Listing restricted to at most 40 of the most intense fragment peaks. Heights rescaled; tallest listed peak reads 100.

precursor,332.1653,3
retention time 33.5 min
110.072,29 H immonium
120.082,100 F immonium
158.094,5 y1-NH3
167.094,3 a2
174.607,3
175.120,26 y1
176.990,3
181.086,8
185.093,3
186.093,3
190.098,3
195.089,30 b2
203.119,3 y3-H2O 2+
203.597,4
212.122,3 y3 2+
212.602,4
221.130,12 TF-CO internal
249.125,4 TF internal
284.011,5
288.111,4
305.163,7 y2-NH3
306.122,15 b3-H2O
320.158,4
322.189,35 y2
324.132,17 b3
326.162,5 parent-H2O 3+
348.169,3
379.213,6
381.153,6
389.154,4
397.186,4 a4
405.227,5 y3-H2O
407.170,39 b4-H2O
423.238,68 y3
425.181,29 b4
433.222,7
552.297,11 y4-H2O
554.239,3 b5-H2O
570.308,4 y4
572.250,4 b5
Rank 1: HGETFTFR
Estimated probability: 99%
Monoisotopic mass: 993.4668 Da; Mass error: +7.3 ppm; Bonds covered: 6 of 7; Protein match: Breast cancer anti-estrogen resistance protein 3 (BCAR3, O75815); Protein positions: 99-106; Precursor neutral mass: 993.474 Da; Stretches of unproven order: H1-G2

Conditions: This sample is of Homo sapiens origin. The protease used was trypsin. Fragmentation method: HCD.